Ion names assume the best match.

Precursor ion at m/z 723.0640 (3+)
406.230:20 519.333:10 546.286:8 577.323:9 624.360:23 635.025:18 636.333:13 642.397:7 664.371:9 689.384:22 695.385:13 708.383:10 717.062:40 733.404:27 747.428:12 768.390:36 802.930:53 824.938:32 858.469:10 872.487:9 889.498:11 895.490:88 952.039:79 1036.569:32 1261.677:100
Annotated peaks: 406.230 -> y4; 889.498 -> y8; 1036.569 -> y9; 1261.677 -> y11; 695.385 -> y12²⁺; 802.930 -> y14²⁺; 895.490 -> y15²⁺; 952.039 -> y16²⁺; 635.025 -> y16³⁺; 689.384 -> y17³⁺; 664.371 -> b5; 768.390 -> b12²⁺; 824.938 -> b13²⁺; 872.487 -> y8-NH3; 546.286 -> b4-NH3; 717.062 -> precursor-H2O³⁺
ID: TYLK(+57.02)TNKPQFQEIIASTK
Match probability: 0.85
Close rivals: none found
Molecular formula: C98H159N25O30
Mass error: +0.8 ppm
From protein: ATP synthase subunit alpha, chloroplastic (atpA, P56757)
Protein positions: 463-480
Protein's organism: Arabidopsis thaliana

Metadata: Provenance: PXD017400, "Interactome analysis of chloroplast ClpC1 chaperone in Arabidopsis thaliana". The sample was obtained from Arabidopsis thaliana. Experimental condition: material: rosette leaf, StrepTactin affinity eluate. Protease used: trypsin. The data come from Q Exactive.